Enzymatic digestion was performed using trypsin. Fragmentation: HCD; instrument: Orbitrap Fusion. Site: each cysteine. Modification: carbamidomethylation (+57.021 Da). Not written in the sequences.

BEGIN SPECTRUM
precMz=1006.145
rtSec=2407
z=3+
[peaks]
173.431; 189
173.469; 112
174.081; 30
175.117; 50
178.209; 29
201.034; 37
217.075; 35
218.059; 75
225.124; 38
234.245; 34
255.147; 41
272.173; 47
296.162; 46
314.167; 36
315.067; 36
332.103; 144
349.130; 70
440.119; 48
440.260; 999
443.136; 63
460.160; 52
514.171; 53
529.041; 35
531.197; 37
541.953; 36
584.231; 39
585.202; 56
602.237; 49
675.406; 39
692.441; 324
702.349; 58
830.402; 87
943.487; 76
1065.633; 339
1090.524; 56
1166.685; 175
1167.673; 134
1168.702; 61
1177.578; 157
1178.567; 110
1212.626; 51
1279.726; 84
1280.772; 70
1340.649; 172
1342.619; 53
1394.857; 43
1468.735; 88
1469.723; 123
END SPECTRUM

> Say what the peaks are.
175.117  y1
272.173  y2
440.260  y4
702.349  y6
830.402  y7
943.487  y8
1177.578  y10
1340.649  y11
1468.735  y12
218.059  b2
332.103  b3
460.160  b4
531.197  b5
602.237  b6
255.147  y2-17
443.136  b4-17
514.171  b5-17
584.231  b6-18
585.202  b6-17

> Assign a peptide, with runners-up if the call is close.
  CGNQAAIM[Oxidation]ELDDTLKYSFLQFDPAPR [very strong]